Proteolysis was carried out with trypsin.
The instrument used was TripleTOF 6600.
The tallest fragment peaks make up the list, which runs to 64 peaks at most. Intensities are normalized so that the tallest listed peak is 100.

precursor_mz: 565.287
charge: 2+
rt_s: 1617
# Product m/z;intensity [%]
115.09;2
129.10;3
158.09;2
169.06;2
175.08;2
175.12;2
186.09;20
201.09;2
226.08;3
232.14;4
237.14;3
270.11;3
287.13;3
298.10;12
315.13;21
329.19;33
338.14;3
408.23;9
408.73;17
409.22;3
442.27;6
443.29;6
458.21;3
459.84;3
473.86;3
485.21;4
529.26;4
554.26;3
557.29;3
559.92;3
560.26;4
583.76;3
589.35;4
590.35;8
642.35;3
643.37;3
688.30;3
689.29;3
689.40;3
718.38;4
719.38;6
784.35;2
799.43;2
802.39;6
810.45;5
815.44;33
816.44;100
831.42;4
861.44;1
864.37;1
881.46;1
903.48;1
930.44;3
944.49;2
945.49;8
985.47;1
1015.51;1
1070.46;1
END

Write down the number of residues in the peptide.
Peptide length = 10 residues.

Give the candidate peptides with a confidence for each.
ANEPEFLPGR (prob. 99%)

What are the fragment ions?
y7 815.44 | y3 329.19 | b3 315.13 | b2 186.09 | b3-NH3 298.10 | y7++ 408.23 | y4 442.27 | y2 232.14 | y5 589.35 | y6 718.38 | b6 688.30 | b7-NH3 784.35 | a2 158.09 | b2-NH3 169.06 | y1 175.12 | y8 944.49

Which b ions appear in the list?
b2, b3 and b6.